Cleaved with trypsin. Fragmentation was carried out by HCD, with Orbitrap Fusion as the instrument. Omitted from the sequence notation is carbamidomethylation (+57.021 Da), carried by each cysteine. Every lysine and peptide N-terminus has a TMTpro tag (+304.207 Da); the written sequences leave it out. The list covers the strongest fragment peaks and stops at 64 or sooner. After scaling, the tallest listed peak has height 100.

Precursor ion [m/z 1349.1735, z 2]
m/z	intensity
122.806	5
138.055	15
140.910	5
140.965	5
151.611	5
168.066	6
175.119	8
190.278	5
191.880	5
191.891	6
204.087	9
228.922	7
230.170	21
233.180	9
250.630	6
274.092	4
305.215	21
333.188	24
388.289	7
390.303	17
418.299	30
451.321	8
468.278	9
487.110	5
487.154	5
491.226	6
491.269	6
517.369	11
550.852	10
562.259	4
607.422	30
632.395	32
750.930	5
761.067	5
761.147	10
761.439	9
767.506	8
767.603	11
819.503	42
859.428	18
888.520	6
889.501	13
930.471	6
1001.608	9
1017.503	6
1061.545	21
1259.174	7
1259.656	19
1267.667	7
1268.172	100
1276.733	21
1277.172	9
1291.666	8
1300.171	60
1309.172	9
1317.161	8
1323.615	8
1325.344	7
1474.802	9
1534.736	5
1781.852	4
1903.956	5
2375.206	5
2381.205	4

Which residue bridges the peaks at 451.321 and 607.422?
The step is 156.101; arginine (R) has residue mass 156.101 and matches it.

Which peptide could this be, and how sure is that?
IVDEQGDM[Oxidation]DFQIS[Phospho]PDRK
Probability: 90%

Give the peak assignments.
cleaved tag: 305.22
a1: 390.30
b1: 418.30
y1: 451.32
b2: 517.37
y2: 607.42
b3: 632.40
b4: 761.44
y4: 819.50
y5-H3PO4: 888.52
b5: 889.50
y6-H3PO4: 1001.61
b7: 1061.55
y8-H3PO4: 1276.73
precursor-H3PO4++: 1300.17
precursor-CH4SO++: 1317.16
b9: 1323.62
b11-CH4SO: 1534.74

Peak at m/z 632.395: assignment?
You are looking at b3 at m/z 632.395, which corresponds to the first 3 residues (IVD), charge 1+.